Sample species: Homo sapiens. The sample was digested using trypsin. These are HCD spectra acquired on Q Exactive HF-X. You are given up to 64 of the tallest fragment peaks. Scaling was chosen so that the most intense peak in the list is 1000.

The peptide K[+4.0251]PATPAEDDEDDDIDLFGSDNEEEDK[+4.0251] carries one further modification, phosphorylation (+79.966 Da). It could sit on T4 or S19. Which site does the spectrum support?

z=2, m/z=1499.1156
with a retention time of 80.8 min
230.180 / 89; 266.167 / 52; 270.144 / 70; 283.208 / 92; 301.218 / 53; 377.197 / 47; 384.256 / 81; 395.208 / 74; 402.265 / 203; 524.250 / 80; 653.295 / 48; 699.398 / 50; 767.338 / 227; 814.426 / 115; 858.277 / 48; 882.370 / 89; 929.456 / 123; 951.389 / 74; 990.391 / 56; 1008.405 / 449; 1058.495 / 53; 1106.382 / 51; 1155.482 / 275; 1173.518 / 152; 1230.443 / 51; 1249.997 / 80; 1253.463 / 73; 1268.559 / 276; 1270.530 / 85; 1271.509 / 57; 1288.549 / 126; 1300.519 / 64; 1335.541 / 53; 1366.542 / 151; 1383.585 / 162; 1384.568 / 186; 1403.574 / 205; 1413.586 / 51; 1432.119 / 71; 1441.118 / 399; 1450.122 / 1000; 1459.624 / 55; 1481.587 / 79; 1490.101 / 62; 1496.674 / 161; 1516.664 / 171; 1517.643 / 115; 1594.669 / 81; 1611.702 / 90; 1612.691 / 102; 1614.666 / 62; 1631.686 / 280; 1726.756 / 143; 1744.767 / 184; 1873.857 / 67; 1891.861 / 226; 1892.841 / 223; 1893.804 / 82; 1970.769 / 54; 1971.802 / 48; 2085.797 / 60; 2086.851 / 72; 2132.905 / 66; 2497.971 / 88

Ion(s) b13 at 1403.574, b15 at 1631.686 and b17 at 1891.861: match for S19, no match for T4. The location is S19: K[+4.0251]PATPAEDDEDDDIDLFGS[+79.9663]DNEEEDK[+4.0251].

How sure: very strong
Annotated peaks: 230.18 b2, 266.17 y2, 270.14 internal PAT, 283.21 b3-H2O, 301.22 b3, 377.20 y3-H2O, 384.26 b4-H2O, 395.21 y3, 402.27 b4, 524.25 y4, 653.30 y5, 699.40 b7, 767.34 y6, 814.43 b8, 882.37 y7, 929.46 b9, 951.39 y8-H3PO4, 1008.41 y9-H3PO4, 1058.50 b10, 1106.38 y9, 1155.48 y10-H3PO4, 1173.52 b11, 1253.46 y10, 1268.56 y11-H3PO4, 1270.53 b12-H2O, 1271.51 b12-NH3, 1288.55 b12, 1335.54 y24-H3PO4 2+, 1366.54 y11, 1383.59 y12-H3PO4, 1403.57 b13, 1450.12 p-H3PO4 2+, 1490.10 p-H2O 2+, 1496.67 y13-H3PO4, 1516.66 b14, 1594.67 y13, 1611.70 y14-H3PO4, 1614.67 b15-NH3, 1631.69 b15, 1726.76 b16-H2O, 1744.77 b16, 1891.86 b17, 2085.80 y18-H3PO4, 2132.91 b20-H3PO4, 2497.97 y22-H3PO4